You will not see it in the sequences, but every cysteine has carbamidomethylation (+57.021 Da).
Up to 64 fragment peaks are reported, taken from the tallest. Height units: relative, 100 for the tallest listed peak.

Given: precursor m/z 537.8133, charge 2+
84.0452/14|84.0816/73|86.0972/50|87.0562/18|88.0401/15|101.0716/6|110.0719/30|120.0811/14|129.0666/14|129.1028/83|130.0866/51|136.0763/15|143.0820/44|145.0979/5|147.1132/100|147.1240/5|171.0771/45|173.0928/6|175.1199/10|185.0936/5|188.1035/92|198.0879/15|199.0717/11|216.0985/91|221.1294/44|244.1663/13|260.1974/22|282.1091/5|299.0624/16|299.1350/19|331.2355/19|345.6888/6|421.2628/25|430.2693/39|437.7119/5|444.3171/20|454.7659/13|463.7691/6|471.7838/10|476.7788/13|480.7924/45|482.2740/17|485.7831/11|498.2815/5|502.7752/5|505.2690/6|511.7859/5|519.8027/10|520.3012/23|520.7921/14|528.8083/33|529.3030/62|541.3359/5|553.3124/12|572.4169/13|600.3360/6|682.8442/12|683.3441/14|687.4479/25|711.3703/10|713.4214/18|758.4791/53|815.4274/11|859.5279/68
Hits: {"NTTADKLAIK": "99%"}
Modifications: none
Formula: C46H83N13O16
Mass error: +3.7 ppm
Bonds covered: 9 of 9
Taxon: Homo sapiens
Observed mass: 1073.612 Da
What each peak is: Imm-K-NH3 = 84.0816 | Imm-L/I = 86.0972 | a1 = 87.0562 | Imm-D = 88.0401 | y1-H2O = 129.1028 | y1-NH3 = 130.0866 | int TA-CO = 145.0979 | y1 = 147.1132 | int TA = 173.0928 | a2 = 188.1035 | b2-H2O = 198.0879 | b2-NH3 = 199.0717 | b2 = 216.0985 | y2 = 260.1974 | b3-H2O = 299.1350 | y3 = 331.2355 | y8-H2O++ = 421.2628 | y8++ = 430.2693 | y4 = 444.3171 | y9-H2O++ = 471.7838 | y9++ = 480.7924 | p-H2O++ = 528.8083 | p-NH3++ = 529.3030 | y5 = 572.4169 | y6 = 687.4479 | y7 = 758.4791 | b8 = 815.4274 | y8 = 859.5279

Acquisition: This sample is of Homo sapiens origin. Sample details: treatment: SP1 motif DNA; method: label-free; reduction/alkylation: TCEP and MMTS. The proteins were cleaved with trypsin. Fragment ions were generated by HCD.